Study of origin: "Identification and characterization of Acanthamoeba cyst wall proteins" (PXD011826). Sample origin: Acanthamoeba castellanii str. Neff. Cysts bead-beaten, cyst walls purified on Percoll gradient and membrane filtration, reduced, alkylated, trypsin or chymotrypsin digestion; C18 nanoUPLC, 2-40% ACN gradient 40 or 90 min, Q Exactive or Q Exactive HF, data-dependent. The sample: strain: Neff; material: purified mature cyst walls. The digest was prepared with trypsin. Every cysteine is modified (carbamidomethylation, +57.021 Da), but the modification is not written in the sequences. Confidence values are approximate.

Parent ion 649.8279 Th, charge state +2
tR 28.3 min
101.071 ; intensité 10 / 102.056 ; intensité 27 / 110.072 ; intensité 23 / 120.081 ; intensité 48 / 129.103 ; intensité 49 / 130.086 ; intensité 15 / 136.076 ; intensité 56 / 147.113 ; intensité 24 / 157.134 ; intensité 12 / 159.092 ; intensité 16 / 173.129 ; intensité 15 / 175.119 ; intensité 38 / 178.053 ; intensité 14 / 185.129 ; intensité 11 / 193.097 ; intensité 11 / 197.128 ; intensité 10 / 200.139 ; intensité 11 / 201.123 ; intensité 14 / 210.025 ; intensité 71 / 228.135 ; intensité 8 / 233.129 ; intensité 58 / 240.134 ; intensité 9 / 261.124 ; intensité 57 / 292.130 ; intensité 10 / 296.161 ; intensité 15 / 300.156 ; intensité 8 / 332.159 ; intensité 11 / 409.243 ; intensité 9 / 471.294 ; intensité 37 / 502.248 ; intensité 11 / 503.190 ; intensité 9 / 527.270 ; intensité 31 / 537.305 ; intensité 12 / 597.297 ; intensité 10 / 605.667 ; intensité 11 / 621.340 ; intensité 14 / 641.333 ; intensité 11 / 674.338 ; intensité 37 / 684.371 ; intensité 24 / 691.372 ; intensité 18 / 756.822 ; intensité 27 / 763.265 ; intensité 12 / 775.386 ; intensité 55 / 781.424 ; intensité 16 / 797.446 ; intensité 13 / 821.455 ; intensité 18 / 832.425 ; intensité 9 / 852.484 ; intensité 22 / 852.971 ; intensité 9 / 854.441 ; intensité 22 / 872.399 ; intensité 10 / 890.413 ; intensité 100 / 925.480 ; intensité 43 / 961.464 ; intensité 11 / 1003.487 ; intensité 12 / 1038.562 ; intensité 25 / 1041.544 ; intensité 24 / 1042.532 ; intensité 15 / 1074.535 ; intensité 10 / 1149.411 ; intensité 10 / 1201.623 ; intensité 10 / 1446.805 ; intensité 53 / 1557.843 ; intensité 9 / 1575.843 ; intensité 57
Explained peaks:
101.07	immonium Q
110.07	immonium H
120.08	immonium F
175.12	y1
197.13	a2
296.16	b3
300.16	internal ALD
409.24	b4
502.25	y8^2
527.27	y4
674.34	y5
775.39	y6
872.40	y7-18
890.41	y7
1074.54	y9
First choice: [Gln->pyro-Glu]-QIALDTFSQHR (prob. 99%)
Mods: cyclisation to pyroglutamate on the N-terminus
Formula: C57H87N17O18
Mass error: -0.2 ppm
Observed mass: 1297.641 Da